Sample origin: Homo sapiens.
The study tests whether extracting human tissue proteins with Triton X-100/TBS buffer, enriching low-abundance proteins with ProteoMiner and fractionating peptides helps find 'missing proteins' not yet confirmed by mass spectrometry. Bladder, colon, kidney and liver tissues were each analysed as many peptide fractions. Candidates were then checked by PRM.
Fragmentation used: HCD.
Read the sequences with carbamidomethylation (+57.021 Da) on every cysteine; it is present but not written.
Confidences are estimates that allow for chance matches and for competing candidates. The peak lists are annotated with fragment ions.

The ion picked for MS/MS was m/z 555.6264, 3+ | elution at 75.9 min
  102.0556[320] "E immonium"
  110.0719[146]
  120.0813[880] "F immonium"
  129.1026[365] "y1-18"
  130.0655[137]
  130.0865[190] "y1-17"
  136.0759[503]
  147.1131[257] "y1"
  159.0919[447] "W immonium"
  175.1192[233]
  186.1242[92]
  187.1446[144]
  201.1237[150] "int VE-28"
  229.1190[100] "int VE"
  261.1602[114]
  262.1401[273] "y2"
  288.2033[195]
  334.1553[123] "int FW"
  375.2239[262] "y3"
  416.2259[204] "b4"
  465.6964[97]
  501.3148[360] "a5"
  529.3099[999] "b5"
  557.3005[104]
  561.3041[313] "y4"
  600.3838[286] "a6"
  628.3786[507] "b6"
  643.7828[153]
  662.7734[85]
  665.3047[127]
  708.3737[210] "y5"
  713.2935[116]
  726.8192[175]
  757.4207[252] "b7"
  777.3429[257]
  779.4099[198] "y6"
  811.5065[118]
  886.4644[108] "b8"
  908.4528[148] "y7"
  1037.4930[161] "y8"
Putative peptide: RTGTLVEEAFWIDK (99%)
Modifications: none; Elemental formula: C76H117N19O23; Precursor error: +0.2 ppm; Explained intensity: 72%; Cleavages seen: 10 of 13; Protein match: Apoptotic chromatin condensation inducer in the nucleus (ACIN1, Q9UKV3); Neutral mass: 1663.857 Da